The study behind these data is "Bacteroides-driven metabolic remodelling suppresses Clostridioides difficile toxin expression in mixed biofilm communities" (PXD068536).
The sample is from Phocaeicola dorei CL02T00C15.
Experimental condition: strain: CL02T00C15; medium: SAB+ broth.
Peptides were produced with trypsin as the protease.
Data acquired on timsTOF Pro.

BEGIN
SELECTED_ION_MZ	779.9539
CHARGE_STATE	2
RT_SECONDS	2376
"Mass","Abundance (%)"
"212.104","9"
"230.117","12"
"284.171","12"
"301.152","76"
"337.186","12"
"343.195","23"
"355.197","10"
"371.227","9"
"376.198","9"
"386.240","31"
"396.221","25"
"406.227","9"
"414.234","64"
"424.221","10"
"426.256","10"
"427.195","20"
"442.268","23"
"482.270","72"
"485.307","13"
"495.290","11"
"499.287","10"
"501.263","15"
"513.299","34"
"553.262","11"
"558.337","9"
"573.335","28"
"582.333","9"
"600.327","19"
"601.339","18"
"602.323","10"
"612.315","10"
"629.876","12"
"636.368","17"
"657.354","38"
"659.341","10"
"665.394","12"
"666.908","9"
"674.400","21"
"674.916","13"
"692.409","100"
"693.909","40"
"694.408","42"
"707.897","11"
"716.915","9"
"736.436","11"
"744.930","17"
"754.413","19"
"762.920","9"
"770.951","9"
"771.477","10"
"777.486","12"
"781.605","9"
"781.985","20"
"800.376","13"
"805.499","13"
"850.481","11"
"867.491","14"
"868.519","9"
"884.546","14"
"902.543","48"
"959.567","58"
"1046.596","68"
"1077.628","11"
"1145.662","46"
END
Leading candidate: ATGAIVSGPIPLPTHK
Certainty: 99%
Chemical formula: C71H119N19O20 | Theoretical neutral mass: 1557.8879 Da | Bonds covered: 11 of 15 | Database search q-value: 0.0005 | Protein: Small ribosomal subunit protein uS10 (rpsJ, A0A076J376) | Residues whose order the peaks leave open: A1-T2, P11-L12, P13-T14, H15-K16
Assigned peaks: 692.41 is y6, 301.15 is b4, 482.27 is y4, 1046.60 is y10, 414.23 is b5, 959.57 is y9, 902.54 is y8, 1145.66 is y11, 694.41 is y14^2 13C, 693.91 is y14^2, 657.35 is b8, 513.30 is b6, 386.24 is a5, 573.34 is y11^2, 396.22 is b5-H2O, 343.20 is internal TGAI, 674.40 is y6-H2O, 754.41 is b9, 600.33 is b7, 867.49 is b10, 884.55 is y8-H2O, 485.31 is a6, 805.50 is y7, 665.39 is y13^2, 629.88 is y12^2, 230.12 is b3, 284.17 is y2, 495.29 is b6-H2O, 1077.63 is b12, 355.20 is internal SGPI, 212.10 is b3-H2O, 582.33 is b7-H2O, 371.23 is internal AIVS, 770.95 is prec-H2O^2